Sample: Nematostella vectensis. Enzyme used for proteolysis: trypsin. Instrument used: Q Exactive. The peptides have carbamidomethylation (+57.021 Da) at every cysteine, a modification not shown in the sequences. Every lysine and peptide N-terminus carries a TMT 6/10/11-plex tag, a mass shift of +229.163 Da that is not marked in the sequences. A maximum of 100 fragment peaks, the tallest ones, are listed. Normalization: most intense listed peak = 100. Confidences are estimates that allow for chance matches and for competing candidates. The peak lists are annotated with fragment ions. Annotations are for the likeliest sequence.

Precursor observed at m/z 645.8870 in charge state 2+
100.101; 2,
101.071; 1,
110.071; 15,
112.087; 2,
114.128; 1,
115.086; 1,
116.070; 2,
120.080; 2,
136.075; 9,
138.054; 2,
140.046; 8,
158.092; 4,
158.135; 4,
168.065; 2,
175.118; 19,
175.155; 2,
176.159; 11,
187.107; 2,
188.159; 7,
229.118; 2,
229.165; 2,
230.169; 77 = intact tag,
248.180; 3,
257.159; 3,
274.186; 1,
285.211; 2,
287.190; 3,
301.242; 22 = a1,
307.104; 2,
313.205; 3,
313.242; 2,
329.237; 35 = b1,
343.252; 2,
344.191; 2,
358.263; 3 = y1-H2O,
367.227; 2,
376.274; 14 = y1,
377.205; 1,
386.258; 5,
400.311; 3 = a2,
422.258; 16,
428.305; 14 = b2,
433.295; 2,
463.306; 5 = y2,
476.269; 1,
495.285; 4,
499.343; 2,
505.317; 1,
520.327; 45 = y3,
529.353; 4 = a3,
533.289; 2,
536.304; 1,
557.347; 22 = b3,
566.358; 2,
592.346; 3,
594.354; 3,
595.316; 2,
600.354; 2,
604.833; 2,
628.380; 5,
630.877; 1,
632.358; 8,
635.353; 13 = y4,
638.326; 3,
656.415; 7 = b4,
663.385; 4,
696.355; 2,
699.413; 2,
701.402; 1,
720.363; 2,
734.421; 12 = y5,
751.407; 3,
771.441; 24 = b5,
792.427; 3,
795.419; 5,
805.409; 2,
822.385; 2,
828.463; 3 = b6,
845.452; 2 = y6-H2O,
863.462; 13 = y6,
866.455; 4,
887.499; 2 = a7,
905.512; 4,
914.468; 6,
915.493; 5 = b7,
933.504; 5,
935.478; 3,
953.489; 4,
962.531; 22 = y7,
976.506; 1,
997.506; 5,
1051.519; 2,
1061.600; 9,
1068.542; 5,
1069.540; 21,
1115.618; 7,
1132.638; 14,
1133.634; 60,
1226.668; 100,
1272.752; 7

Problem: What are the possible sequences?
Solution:
#1 VVEVDGSK: near certain, 99%

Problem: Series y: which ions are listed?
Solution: y1, y2, y3, y4, y5, y6 and y7.

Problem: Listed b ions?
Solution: b1, b2, b3, b4, b5, b6 and b7.